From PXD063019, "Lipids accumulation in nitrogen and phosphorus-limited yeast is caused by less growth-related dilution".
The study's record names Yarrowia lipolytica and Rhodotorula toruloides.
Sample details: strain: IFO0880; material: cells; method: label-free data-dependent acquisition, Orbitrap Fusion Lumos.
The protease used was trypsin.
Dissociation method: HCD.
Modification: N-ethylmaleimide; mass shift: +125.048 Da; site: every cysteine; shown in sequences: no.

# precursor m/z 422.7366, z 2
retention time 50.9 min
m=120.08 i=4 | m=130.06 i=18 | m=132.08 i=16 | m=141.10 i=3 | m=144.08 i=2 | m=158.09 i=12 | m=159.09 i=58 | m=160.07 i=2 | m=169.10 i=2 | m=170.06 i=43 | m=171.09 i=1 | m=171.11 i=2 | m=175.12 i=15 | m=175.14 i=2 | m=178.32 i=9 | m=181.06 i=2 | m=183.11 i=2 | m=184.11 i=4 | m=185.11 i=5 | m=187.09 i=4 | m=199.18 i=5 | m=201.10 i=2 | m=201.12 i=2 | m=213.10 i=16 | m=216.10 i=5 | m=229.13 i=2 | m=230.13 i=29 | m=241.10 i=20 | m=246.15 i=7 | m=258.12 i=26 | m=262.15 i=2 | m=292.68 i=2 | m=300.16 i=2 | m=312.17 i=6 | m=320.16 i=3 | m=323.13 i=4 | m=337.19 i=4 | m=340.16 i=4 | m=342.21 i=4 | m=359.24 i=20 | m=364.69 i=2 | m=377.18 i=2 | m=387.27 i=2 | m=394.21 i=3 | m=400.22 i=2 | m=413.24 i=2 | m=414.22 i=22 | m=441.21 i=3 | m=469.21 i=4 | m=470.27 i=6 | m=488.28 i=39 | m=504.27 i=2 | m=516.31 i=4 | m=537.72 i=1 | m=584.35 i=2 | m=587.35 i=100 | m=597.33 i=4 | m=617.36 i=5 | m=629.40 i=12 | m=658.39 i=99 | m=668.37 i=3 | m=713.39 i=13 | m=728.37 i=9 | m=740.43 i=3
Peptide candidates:
1. WAVELAR (confidence 0.99)
PTMs: none
Molecular formula: C39H61N11O10
Calculated mass: 843.4603 Da
Neutral mass: 843.459 Da
Order not fixed by the main ion series: none
What each peak is: 159.09 immonium W, 171.11 int(AV), 175.12 y1, 229.13 y2-NH3, 230.13 a2, 246.15 y2, 258.12 b2, 300.16 int(AVE), 342.21 y3-NH3, 359.24 y3, 414.22 parent-NH3(2+), 470.27 y4-H2O, 488.28 y4, 587.35 y5, 658.39 y6